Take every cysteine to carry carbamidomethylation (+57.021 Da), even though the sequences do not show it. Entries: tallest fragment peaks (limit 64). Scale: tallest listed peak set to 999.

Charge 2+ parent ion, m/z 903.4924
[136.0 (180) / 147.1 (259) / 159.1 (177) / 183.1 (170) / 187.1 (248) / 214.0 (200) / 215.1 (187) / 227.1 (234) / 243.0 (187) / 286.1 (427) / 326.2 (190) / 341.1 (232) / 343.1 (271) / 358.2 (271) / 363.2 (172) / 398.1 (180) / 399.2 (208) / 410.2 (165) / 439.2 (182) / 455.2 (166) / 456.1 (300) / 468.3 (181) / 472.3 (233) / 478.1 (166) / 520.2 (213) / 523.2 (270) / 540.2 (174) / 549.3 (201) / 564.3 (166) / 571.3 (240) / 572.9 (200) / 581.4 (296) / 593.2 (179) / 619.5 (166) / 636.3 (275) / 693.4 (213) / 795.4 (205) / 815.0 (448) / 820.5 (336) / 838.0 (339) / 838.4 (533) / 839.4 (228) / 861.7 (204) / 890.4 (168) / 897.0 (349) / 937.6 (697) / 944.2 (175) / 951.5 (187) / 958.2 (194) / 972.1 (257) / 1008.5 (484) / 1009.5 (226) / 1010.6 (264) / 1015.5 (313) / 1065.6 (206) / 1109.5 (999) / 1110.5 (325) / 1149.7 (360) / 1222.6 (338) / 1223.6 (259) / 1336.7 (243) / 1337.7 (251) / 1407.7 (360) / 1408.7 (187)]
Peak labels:
  1109.5 y10
  838.4 y7
  1008.5 y9
  286.1 b3
  1407.7 y13
  1222.6 y11
  1110.5 y10 13C
  636.3 y5
  523.2 y4
  1223.6 y11 13C
  1337.7 y12 13C
  187.1 b2
  1336.7 y12
  839.4 y7 13C
  1009.5 y9 13C
  399.2 b4
  951.5 y8
  1408.7 y13 13C
  159.1 a2
Candidate sequences: {"GEVIANLTGITTISNFR": "near certain"}
Modified residues: none
Formula: C79H132N22O26
Calculated monoisotopic mass: 1804.9683 Da
Matched intensity: 37%
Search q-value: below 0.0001
Source protein: Anhydro-N-acetylmuramic acid kinase (anmK, Q10ZB8)
Residues: 118-134
Measured neutral mass: 1804.970 Da
Order not shown by the fragments: G1-E2, S14-R17

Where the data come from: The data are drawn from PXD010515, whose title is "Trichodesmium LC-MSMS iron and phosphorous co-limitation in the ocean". In terms of species, the sample is from Trichodesmium erythraeum IMS101. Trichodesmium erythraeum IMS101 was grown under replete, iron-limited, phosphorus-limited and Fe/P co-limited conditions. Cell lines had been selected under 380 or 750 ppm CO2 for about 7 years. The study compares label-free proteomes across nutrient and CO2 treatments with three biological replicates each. Sample conditions: strain: IMS101. Digested with trypsin. Instrument of acquisition: Orbitrap Fusion. MS2 resolution: low (0.5 m/z tolerance).